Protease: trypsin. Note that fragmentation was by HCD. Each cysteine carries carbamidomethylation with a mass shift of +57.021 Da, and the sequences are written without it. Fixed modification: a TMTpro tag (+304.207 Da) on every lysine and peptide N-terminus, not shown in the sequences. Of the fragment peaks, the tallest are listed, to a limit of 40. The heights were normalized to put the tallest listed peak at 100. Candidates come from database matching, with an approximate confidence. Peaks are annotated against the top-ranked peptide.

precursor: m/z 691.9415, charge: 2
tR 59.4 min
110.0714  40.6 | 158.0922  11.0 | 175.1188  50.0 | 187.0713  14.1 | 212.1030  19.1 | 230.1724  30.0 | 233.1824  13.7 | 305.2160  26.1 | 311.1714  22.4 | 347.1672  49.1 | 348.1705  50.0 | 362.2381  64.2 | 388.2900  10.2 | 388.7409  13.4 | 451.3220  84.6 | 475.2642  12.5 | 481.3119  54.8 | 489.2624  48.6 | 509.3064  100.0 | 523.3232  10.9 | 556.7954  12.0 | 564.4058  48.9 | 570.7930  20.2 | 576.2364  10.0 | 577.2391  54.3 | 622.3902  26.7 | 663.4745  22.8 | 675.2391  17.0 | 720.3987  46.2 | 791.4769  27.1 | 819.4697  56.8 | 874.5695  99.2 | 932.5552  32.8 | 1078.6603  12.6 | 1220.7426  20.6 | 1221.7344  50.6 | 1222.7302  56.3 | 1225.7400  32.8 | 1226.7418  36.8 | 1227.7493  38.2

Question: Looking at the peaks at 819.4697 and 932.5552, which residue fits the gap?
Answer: Difference 113.0855, in line with leucine or isoleucine (L/I) (residue mass 113.0841).

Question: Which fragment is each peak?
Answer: 451.3220 = y1; 564.4058 = y2; 663.4745 = y3; 874.5695 = y5; 362.2381 = b1; 509.3064 = b2; 720.3987 = b4; 819.4697 = b5; 932.5552 = b6; 481.3119 = a2; 791.4769 = a5; 212.1030 = internal-PN; 311.1714 = internal-PNV; 305.2160 = cleaved tag

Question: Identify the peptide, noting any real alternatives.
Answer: GFPNVLK (90%)

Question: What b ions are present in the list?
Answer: b1, b2, b4, b5 and b6.

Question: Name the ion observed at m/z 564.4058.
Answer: The peak at m/z 564.4058 comes from y2, that is, the last 2 residues (LK), charge 1+.